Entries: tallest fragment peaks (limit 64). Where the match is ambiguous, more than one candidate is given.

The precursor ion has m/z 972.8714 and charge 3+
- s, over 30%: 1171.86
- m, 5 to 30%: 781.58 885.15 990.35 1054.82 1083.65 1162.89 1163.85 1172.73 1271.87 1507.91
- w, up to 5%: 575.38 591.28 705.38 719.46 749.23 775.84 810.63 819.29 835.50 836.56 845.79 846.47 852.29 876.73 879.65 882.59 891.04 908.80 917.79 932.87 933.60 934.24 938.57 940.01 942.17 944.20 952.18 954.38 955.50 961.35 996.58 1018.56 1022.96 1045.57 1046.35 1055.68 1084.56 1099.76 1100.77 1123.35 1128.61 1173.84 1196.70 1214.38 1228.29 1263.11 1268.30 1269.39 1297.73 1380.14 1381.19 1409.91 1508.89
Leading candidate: VFQSLPHENK[TMT6plex]PLTLSNYQTNK[TMT6plex]
Probability: 0.99
Mods: a TMT 6/10/11-plex tag on K10 and a TMT 6/10/11-plex tag on K21; Calculated monoisotopic mass: 2915.5911 Da; Bonds covered: 15 of 20; Source protein: Cystatin-B (CSTB, P04080); Residues: 69-89; Organism: Homo sapiens; Stretches of unproven order: V1-Q3, N9-K10, P11-L12, N20-K21
Assigned peaks: y3 (591.28), y4 (719.46), y16+++ or a7 (781.58), b12++ (810.63), y5 (882.59), b14++ (917.79), b8 (938.57), b15++ (961.35), y13++ (990.35), y6 (996.58), y14++ (1054.82), y7 (1083.65), y7 13C (1084.56), b17++ (1099.76), y15++ (1123.35), y16-H2O++ (1162.89), y16++ (1171.86), y8 (1196.70), b19++ (1214.38), y17++ (1228.29), y18++ (1271.87), y9 (1297.73), y11 (1507.91), y11 13C (1508.89)

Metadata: In terms of species, the sample is from Homo sapiens. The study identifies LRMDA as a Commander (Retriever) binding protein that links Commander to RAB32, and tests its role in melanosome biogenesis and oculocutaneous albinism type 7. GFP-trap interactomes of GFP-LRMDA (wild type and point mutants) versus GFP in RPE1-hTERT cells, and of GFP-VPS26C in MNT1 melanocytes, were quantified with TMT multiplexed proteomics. The peptides come from proteins digested with trypsin. Fragmentation = CID. Fragments were measured at unit resolution, so match them within 0.5 m/z.